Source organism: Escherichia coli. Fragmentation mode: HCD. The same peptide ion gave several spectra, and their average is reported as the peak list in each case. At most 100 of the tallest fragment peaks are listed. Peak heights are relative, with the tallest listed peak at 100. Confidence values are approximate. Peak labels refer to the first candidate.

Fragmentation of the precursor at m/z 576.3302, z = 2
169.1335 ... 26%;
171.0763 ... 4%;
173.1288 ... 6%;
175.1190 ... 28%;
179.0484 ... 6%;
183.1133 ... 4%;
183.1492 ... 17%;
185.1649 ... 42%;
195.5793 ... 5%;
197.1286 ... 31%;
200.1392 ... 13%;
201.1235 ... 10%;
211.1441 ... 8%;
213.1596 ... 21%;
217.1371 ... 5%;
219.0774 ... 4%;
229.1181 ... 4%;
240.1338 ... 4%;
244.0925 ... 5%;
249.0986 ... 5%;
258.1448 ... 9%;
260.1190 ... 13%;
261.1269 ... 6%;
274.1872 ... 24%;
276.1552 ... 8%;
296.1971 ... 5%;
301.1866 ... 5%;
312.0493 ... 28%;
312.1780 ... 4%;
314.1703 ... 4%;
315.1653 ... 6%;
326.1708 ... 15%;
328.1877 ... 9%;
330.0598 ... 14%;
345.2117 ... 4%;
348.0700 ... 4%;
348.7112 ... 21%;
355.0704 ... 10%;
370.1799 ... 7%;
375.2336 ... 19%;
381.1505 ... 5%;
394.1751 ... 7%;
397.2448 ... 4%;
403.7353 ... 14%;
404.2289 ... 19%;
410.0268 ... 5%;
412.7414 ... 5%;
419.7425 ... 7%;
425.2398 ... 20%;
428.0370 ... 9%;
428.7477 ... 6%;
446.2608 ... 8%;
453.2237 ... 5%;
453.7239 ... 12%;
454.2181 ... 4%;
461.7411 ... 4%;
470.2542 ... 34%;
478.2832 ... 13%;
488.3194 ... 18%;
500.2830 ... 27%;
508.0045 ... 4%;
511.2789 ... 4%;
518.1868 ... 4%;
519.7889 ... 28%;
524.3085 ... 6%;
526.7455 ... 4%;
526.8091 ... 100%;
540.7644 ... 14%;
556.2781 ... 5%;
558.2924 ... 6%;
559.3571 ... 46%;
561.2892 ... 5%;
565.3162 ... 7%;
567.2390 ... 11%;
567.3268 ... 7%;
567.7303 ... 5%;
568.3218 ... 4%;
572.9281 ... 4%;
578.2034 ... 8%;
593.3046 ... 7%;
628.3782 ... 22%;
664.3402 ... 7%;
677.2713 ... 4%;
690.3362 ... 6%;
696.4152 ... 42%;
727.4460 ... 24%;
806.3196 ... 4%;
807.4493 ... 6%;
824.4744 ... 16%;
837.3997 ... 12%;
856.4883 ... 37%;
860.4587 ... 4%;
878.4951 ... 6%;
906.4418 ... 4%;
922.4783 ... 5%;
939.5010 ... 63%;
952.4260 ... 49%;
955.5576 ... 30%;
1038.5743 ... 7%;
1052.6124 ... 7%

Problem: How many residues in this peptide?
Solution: It contains 10 residues.

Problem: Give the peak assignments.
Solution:
| m/z | ion |
|---|---|
| 175.1190 | y1 |
| 274.1872 | y2 |
| 375.2336 | y3 |
| 488.3194 | y4 |
| 559.3571 | y5 |
| 696.4152 | y6 |
| 348.7112 | y6++ |
| 824.4744 | y7 |
| 412.7414 | y7++ |
| 939.5010 | y8 |
| 470.2542 | y8++ |
| 1038.5743 | y9 |
| 519.7889 | y9++ |
| 213.1596 | b2 |
| 328.1877 | b3 |
| 593.3046 | b5 |
| 664.3402 | b6 |
| 807.4493 | y7-NH3 |
| 403.7353 | y7-H2O++ |
| 404.2289 | y7-NH3++ |
| 922.4783 | y8-NH3 |
| 461.7411 | y8-NH3++ |
| 511.2789 | y9-NH3++ |
| 860.4587 | b8-H2O |
| 185.1649 | a2 |
| 565.3162 | a5 |
| 567.3268 | precursor-H2O++ |
| 381.1505 | internal-DQH |

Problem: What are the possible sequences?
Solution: IVDQHAITVR
Estimated confidence: almost certain, 99%
Runners-up: none found

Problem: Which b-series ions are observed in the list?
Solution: b2, b3, b5 and b6.

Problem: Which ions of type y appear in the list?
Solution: y1, y2, y3, y4, y5, y6, y7, y8 and y9.

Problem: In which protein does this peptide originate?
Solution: Tryptophan--tRNA ligase (trpS, P00954), residues 41 to 50.